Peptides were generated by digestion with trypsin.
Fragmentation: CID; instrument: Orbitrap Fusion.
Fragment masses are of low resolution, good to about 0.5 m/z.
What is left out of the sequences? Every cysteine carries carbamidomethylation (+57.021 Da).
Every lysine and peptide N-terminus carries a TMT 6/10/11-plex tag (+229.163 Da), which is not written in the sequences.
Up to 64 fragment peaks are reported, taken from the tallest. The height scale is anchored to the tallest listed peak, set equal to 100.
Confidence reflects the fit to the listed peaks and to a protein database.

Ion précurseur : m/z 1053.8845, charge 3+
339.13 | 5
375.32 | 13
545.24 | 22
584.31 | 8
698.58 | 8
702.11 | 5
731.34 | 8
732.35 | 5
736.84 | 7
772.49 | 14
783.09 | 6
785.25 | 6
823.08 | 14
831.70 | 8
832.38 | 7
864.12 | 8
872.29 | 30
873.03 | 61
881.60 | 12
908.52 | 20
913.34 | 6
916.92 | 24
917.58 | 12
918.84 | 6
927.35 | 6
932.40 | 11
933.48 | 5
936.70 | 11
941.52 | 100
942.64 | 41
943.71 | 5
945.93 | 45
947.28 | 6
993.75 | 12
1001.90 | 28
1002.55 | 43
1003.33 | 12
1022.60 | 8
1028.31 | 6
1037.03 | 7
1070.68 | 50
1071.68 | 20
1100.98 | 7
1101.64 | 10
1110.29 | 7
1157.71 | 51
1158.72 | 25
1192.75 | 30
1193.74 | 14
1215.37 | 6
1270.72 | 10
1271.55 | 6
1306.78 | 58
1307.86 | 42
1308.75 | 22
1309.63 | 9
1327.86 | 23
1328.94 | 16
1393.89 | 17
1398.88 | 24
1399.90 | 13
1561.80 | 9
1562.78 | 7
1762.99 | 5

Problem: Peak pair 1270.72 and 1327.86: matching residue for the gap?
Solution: The gap amounts to 57.14; the matching residue is glycine (G) at residue mass 57.02.

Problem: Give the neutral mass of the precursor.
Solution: Applying (m/z − 1.00728) × 3 yields 3158.632 Da.

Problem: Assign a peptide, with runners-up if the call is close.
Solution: ALNGAEM[Oxidation]IFNPSATVAGLSEPLWGIEAR
Conf.: 0.99
Lower-ranked matches: none close

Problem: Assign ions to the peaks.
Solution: 375.32 y_3 | 823.08 b_14-18^2 | 881.60 b_15^2 | 916.92 b_16^2 | 936.70 b_17-18^2 | 941.52 y_8 | 942.64 y_8 iso1 | 945.93 b_17^2 | 1070.68 y_9 | 1071.68 y_9 iso1 | 1110.29 b_20^2 | 1157.71 y_10 | 1192.75 b_9 | 1193.74 b_9 iso1 | 1215.37 b_22^2 | 1270.72 y_11 | 1271.55 y_11 iso1 | 1306.78 b_10 | 1307.86 b_10 iso1 | 1327.86 y_12 | 1328.94 y_12 iso1 | 1398.88 y_13 | 1399.90 y_13 iso1 | 1561.80 b_13 | 1562.78 b_13 iso1